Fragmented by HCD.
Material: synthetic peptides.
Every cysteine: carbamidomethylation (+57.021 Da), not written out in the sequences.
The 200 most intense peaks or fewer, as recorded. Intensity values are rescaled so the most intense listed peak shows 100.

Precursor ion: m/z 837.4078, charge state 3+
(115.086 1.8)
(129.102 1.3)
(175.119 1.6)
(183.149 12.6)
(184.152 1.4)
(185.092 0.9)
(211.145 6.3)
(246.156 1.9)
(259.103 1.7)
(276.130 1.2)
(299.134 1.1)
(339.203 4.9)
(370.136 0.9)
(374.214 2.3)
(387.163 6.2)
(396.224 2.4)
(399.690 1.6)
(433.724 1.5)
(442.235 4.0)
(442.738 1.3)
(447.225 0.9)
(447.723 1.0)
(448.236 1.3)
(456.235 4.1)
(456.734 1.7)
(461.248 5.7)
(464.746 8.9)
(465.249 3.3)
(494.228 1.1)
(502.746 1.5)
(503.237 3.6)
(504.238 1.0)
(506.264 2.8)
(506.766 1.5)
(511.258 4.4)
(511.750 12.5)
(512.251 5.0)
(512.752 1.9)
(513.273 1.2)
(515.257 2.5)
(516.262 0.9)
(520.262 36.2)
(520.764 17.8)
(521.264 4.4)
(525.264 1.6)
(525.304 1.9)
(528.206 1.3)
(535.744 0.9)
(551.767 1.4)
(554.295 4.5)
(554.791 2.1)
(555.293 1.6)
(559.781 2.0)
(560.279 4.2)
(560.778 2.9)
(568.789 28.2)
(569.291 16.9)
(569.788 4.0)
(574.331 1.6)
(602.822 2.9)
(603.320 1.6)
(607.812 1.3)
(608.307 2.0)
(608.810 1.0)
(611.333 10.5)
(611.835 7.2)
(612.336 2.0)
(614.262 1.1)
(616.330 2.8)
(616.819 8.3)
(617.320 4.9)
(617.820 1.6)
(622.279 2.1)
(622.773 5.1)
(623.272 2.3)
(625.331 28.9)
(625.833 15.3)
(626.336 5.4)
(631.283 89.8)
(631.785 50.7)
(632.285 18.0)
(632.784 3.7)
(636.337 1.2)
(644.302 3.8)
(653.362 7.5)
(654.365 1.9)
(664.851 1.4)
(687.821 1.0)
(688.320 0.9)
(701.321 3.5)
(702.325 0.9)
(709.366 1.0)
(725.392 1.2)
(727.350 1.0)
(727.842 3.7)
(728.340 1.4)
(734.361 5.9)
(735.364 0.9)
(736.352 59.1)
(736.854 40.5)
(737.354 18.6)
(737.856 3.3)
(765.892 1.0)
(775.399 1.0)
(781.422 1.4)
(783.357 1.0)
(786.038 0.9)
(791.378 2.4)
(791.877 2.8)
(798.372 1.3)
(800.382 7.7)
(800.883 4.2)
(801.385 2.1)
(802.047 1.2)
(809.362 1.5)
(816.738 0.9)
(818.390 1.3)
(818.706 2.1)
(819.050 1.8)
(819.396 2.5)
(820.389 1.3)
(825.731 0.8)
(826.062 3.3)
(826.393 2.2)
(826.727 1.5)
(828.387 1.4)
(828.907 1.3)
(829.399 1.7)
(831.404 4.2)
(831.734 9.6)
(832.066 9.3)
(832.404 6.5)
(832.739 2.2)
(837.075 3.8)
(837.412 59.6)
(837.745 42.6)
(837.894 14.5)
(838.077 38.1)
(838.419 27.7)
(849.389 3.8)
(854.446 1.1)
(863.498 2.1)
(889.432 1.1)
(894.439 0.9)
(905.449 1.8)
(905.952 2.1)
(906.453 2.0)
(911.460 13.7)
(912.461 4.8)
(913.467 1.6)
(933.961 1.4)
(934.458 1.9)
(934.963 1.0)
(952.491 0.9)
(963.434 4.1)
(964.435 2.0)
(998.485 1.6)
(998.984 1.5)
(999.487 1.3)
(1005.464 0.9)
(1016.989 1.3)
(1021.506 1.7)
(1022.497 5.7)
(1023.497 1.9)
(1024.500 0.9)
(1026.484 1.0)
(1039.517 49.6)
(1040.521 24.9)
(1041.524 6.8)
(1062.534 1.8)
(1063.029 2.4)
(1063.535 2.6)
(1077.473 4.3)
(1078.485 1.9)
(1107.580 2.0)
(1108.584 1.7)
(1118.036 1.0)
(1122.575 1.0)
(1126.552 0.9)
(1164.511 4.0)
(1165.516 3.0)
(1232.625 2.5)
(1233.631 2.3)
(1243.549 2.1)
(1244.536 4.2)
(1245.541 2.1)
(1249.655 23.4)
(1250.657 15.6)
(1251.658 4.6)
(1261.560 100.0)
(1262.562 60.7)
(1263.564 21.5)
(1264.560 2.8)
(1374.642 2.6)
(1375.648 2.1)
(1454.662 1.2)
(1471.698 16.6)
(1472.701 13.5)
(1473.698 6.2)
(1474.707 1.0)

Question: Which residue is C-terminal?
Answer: R = arginine.

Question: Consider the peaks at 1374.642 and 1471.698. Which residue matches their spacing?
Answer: Observed 97.056, residue mass 97.053, matched to proline (P).

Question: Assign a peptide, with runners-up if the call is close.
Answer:
#1 SGNQKEGPLQPLPSNNDCLSQAR - 99%

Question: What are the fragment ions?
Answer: 1261.56 y11, 631.28 y11(2+), 1262.56 y11+i, 837.41 prec(3+), 736.35 y13(2+), 631.79 y11(2+)+i, 1039.52 b10, 837.75 prec(3+)+i, 736.85 y13(2+)+i, 838.08 prec(3+)+2i, 520.26 b10(2+), 625.33 b12(2+), 568.79 b11(2+), 838.42 prec(3+)+3i, 1040.52 b10+i, 1249.66 b12, 1263.56 y11+2i, 737.35 y13(2+)+2i, 632.29 y11(2+)+2i, 520.76 b10(2+)+i, 569.29 b11(2+)+i, 1471.70 y13, 1250.66 b12+i, 625.83 b12(2+)+i, 911.46 b9, 1472.70 y13+i, 183.15 int PL-28, 511.75 b10-17(2+), 831.73 prec-17(3+), 832.07 prec-17(3+)+i, 616.82 b12-17(2+), 800.38 y14(2+), 1041.52 b10+2i, 832.40 prec-17(3+)+2i, 211.15 int PL, 387.16 b4, 1473.70 y13+2i, 734.36 y6, 1022.50 b10-17, 461.25 y4, 626.34 b12(2+)+2i, 622.77 y11-17(2+), 512.25 b10-17(2+)+i, 339.20 int PLQ, 617.32 b12-17(2+)+i, 912.46 b9+i, 1251.66 b12+2i, 521.26 b10(2+)+2i, 511.26 b10-18(2+), 1077.47 y9, 1244.54 y11-17, 560.28 b11-17(2+), 800.88 y14(2+)+i, 456.24 b9(2+), 963.43 y8, 1164.51 y10, 569.79 b11(2+)+2i, 644.30 b6, 849.39 y7, 632.78 y11(2+)+3i, 727.84 y13-17(2+), 701.32 b7, 737.86 y13(2+)+3i, 1165.52 y10+i, 560.78 b11-17(2+)+i, 616.33 b12-18(2+), 1264.56 y11+3i, 791.88 y14-18(2+)+i, 1374.64 y12, 1063.54 y19(2+)+2i, 1232.63 b12-17, 515.26 b5, 1063.03 y19(2+)+i, 396.22 int GPLQ, 791.38 y14-18(2+), 1233.63 b12-17+i, 623.27 y11-17(2+)+i, 374.21 y3, 832.74 prec-17(3+)+3i, 1243.55 y11-18, 1245.54 y11-17+i, 905.95 y16(2+)+i, 622.28 y11-18(2+), 1375.65 y12+i, 801.39 y14(2+)+2i, 906.45 y16(2+)+2i, 964.44 y8+i, 559.78 b11-18(2+), 1078.49 y9+i, 934.46 y17(2+)+i, 1023.50 b10-17+i, 246.16 y2, 512.75 b10-17(2+)+2i, 905.45 y16(2+), 1062.53 y19(2+), 456.73 b9(2+)+i, 259.10 b3, 1021.51 b10-18, 175.12 y1, 617.82 b12-17(2+)+2i, 399.69 b8(2+), 998.49 y18(2+), 913.47 b9+2i, 574.33 y5, 998.98 y18(2+)+i, 728.34 y13-17(2+)+i, 933.96 y17(2+), 184.15 int PL-28+i, 664.85 b13-18(2+), 999.49 y18(2+)+2i, 798.37 b8, 528.21 int PSNND, 1454.66 y13-17, 299.13 int PSN, 934.96 y17(2+)+2i, 687.82 y12(2+), 447.72 b9-17(2+), 1474.71 y13+3i, 727.35 y13-18(2+), 1118.04 y20-17(2+), 1126.55 y20(2+), 735.36 y6+i, 1024.50 b10-17+2i, 370.14 b4-17, 894.44 b9-17, 702.33 b7+i, 688.32 y12(2+)+i, 185.09 int PS, 516.26 b5+i, 447.23 b9-18(2+)

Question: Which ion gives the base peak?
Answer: You are looking at y11 at m/z 1261.560, which corresponds to the last 11 residues (PSNNDCLSQAR), charge 1+.

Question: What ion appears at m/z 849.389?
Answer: The annotation at m/z 849.389 is y7, which stands for the last 7 residues (DCLSQAR), charge 1+.

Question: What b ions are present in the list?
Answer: b3, b4, b5, b6, b7, b8, b9, b10, b11 and b12.